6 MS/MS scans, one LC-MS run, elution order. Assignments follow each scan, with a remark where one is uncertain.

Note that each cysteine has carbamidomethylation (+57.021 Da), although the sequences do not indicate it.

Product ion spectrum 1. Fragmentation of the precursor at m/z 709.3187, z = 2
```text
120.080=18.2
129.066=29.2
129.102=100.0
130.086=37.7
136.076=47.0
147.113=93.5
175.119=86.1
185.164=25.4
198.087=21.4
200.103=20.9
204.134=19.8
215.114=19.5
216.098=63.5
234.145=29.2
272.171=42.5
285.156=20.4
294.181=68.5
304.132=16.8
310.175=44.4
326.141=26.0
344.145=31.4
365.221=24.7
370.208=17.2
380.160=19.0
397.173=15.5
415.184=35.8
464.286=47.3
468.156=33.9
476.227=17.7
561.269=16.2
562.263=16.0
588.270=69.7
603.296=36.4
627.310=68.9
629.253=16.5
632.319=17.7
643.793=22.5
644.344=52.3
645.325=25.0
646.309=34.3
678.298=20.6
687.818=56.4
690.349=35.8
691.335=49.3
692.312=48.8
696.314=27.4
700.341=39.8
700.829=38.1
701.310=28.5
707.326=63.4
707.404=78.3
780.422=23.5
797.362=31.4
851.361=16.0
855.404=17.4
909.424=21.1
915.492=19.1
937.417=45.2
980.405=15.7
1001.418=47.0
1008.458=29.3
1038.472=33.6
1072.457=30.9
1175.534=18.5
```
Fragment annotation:
147.11,y1
310.18,y2
909.42,y7
1038.47,y8
1175.53,y9
588.27,y9++
851.36,b7
980.41,b8
129.10,y1-H2O
130.09,y1-NH3
215.11,a2
136.08,imm(Y)
Leading candidate: (carb)-AQHEDQVEQYK
Probability: 0.55
Close rivals: n/a
Precursor neutral mass: 1416.623 Da

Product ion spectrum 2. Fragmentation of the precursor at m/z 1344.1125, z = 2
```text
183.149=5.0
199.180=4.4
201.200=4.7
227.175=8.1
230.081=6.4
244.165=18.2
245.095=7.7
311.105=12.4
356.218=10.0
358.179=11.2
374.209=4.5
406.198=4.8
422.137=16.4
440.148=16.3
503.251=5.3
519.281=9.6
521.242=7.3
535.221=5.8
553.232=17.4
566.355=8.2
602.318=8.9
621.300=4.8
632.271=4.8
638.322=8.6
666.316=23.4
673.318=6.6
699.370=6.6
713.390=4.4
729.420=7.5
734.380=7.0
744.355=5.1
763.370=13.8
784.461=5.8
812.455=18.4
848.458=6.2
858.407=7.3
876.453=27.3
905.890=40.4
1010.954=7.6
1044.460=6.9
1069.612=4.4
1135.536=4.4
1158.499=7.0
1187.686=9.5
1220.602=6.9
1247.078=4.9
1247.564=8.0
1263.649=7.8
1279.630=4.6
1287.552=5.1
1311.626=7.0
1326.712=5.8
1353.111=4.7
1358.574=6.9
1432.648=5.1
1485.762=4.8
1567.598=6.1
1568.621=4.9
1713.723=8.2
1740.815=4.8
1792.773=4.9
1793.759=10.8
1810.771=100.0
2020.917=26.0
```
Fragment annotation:
244.17,y2
673.32,y6
744.36,y7
1044.46,y10
1158.50,y11
1287.55,y12
1358.57,y13
1713.72,y16
1810.77,y17
905.89,y17++
2020.92,y19
1010.95,y19++
227.18,b2
356.22,b3
519.28,b4
666.32,b5
763.37,b6
876.45,b7
1792.77,y17-H2O
1793.76,y17-NH3
602.32,b5-CH4SO
699.37,b6-CH4SO
812.46,b7-CH4SO
199.18,a2
638.32,a5
848.46,a7
245.10,M(ox)P internal
311.11,YM(ox) internal
358.18,M(ox)PL internal
406.20,LEY internal
422.14,EYM(ox)-H2O internal
440.15,EYM(ox) internal
521.24,YM(ox)PL internal
553.23,LEYM(ox) internal
Leading candidate: LLEYM(ox)PLPPEEAENGENAGNEEPK selected as M+1
Probability: 0.99
Close rivals: n/a
Backbone bonds with an ion: 14 of 23
Precursor neutral mass: 2686.210 Da (M+1 peak)
Order not fixed by the main ion series: P9-E11, G15-N17, G19-E22, P23-K24

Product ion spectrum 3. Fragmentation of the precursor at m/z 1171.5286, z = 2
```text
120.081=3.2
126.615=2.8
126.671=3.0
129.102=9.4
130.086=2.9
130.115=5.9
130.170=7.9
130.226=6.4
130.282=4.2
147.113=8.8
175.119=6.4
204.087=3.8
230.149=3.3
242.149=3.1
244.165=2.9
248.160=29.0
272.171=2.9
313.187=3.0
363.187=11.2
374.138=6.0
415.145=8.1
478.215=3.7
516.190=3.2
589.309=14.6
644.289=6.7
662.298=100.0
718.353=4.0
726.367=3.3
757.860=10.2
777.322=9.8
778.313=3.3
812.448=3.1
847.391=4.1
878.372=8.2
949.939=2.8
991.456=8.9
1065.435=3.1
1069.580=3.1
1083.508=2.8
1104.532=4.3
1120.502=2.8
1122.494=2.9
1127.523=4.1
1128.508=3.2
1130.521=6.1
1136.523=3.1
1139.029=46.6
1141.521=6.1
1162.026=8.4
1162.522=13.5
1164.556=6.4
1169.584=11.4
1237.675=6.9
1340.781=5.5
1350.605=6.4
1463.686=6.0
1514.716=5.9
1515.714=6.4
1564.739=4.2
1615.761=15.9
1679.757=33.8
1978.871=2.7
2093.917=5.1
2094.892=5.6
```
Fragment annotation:
147.11,y1
248.16,y2
363.19,y3
478.22,y4
662.30,y6
777.32,y7
878.37,y8
991.46,y9
1104.53,y10
589.31,b5
718.35,b6
847.39,b7
1350.61,b11
1463.69,b12
1564.74,b13
1679.76,b14
1978.87,b17
2093.92,b18
129.10,y1-H2O
130.09,y1-NH3
230.15,y2-H2O
644.29,y6-H2O
1615.76,b14-CH4SO
1139.03,prec-CH4SO++
1162.03,prec-H2O++
1162.52,prec-NH3++
415.15,DPSD internal
516.19,PSDDT internal
120.08,imm(F)
Leading candidate: RGLFDEEM(ox)NEILTDPSDDTK selected as M+1
Probability: 0.99
Close rivals: n/a
Backbone bonds with an ion: 12 of 19
Precursor neutral mass: 2341.043 Da (M+1 peak)
Order not fixed by the main ion series: R1-D5, M8-E10, P15-S16

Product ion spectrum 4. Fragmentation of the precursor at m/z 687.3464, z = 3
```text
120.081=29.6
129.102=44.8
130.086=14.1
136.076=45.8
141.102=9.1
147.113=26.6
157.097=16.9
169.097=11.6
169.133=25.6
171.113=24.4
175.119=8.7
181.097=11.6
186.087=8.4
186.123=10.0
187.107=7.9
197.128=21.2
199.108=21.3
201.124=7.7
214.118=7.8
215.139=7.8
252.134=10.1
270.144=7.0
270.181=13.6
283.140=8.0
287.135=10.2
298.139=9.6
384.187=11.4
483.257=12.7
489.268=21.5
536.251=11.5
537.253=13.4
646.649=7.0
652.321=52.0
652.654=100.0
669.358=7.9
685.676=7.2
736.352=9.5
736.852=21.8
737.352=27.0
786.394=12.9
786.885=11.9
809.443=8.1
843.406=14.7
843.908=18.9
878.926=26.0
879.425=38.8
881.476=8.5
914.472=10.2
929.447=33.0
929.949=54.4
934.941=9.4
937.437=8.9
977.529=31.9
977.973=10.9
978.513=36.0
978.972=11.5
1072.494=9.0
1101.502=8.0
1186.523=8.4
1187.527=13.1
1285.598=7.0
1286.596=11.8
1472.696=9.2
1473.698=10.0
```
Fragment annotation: no assignments
Leading candidate: none found
Precursor neutral mass: 2059.017 Da

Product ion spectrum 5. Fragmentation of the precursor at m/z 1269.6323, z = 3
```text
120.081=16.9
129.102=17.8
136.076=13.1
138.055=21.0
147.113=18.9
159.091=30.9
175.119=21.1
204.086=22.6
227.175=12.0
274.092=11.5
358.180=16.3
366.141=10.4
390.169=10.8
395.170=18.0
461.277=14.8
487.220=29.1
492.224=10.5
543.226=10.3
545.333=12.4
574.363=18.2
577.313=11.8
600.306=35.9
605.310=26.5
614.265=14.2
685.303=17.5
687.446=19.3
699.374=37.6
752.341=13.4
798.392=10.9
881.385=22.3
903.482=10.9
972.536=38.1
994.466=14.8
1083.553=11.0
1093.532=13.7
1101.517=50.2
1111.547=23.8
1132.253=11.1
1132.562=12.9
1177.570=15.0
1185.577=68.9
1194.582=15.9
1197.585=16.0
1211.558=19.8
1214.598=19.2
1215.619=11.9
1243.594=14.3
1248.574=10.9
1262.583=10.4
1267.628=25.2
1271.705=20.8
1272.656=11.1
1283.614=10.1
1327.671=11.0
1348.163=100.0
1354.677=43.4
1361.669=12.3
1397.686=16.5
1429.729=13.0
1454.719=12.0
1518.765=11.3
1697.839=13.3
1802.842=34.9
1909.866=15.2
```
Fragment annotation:
147.11,y1
545.33,y5
972.54,y9
1185.58,y23++
1348.16,y26++
1397.69,y27++
1518.77,y29++
1111.55,b9
129.10,y1-H2O
1083.55,y10-NH3
395.17,b3-H2O
492.22,b4-H2O
605.31,b5-H2O
752.34,b6-H2O
881.39,b7-H2O
994.47,b8-H2O
1093.53,b9-H2O
358.18,PLM(ox) internal
390.17,LM(ox)E internal
487.22,PLM(ox)E internal
600.31,PLM(ox)EL internal
699.37,PLM(ox)ELV internal
159.09,imm(W)
Leading candidate: EPWPLM(ox)ELVPLDPENGQTSGEEAGLQPSKDEGVLK selected as M+1
Probability: 0.60
Close rivals: n/a
Precursor neutral mass: 3805.875 Da (M+1 peak)

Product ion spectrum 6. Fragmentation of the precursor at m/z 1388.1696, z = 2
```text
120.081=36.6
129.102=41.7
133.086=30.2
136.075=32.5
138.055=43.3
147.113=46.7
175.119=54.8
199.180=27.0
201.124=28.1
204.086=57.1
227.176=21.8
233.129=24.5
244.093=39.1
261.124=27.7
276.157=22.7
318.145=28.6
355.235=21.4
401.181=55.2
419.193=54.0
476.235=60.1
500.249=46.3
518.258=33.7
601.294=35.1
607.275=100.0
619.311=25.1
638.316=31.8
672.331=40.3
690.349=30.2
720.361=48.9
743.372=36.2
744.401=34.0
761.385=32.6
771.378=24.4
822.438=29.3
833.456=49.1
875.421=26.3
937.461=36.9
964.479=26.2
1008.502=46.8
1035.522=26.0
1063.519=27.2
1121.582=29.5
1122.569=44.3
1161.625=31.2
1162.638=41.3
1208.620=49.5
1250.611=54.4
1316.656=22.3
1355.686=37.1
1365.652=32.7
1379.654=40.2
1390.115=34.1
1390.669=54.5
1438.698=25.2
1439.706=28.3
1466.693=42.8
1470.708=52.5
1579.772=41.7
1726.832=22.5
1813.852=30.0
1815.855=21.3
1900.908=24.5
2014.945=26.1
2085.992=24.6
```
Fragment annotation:
147.11,y1
276.16,y2
476.24,y4
607.28,y5
720.36,y6
833.46,y7
964.48,y8
1035.52,y9
1122.57,y10
1250.61,y12
1365.65,y13
1466.69,y14
1579.77,y15
1726.83,y16
1813.85,y17
1900.91,y18
2014.95,y19
2085.99,y20
261.12,b2
318.15,b3
419.19,b4
518.26,b5
619.31,b6
690.35,b7
761.39,b8
875.42,b9
129.10,y1-H2O
401.18,b4-H2O
500.25,b5-H2O
601.29,b6-H2O
672.33,b7-H2O
743.37,b8-H2O
233.13,a2
1379.65,prec-NH3++
199.18,LI-CO internal
201.12,TV internal
227.18,LI internal
244.09,DGA internal
120.08,imm(F)
136.08,imm(Y)
Leading candidate: PYGTVTAANSSFLTDGASAMLIMAEEK
Probability: 0.99
Close rivals: n/a
Backbone bonds with an ion: 23 of 26
Precursor neutral mass: 2774.325 Da
Order not fixed by the main ion series: P1-Y2, G16-A17, A24-E25

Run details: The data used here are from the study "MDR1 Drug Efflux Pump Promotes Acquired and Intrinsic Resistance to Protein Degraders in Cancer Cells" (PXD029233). This one is from Homo sapiens. Proteolysis: trypsin. Precursors were fragmented using HCD.